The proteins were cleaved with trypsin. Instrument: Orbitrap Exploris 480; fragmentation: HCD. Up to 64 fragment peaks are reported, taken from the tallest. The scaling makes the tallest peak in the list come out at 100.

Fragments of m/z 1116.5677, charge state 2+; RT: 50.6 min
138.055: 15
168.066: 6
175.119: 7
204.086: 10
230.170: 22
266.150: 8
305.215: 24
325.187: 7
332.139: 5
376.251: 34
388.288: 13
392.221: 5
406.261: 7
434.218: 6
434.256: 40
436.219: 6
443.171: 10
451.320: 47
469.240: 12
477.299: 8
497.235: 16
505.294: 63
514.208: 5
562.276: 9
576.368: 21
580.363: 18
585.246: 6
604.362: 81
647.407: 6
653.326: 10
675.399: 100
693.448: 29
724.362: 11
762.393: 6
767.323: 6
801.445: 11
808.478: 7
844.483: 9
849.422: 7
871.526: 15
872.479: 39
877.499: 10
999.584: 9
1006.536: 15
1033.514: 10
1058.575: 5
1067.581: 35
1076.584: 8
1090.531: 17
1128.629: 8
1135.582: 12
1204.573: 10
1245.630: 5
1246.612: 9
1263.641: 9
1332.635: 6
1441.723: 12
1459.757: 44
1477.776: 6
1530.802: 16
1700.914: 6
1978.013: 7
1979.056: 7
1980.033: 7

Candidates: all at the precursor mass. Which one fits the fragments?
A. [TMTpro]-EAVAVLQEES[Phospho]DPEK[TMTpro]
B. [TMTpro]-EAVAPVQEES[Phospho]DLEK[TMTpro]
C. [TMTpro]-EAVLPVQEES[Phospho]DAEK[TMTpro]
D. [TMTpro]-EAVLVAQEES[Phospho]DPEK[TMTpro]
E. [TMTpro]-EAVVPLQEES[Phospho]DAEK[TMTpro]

Result: B, [TMTpro]-EAVAPVQEES[Phospho]DLEK[TMTpro]. Tally of matched b and y ions: 6 for A, 11 for B, 5 for C, 5 for D and 5 for E.

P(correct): 99%
Labelled peaks: y1 (451.32); y2 (580.36); y3 (693.45); y4 (808.48); b1 (434.26); b2 (505.29); b3 (604.36); b4 (675.40); b6 (871.53); b7 (999.58); b8 (1128.63); y5-H3PO4 (877.50); y6-H3PO4 (1006.54); y7-H3PO4 (1135.58); y8-H3PO4 (1263.64); y10-H3PO4 (1459.76); y11-H3PO4 (1530.80); y13-H3PO4 (1700.91); b11-H3PO4 (1441.72); a1 (406.26); a2 (477.30); a3 (576.37); a4 (647.41); parent-H3PO4++ (1067.58); int(PVQ) (325.19); cleaved tag (305.22)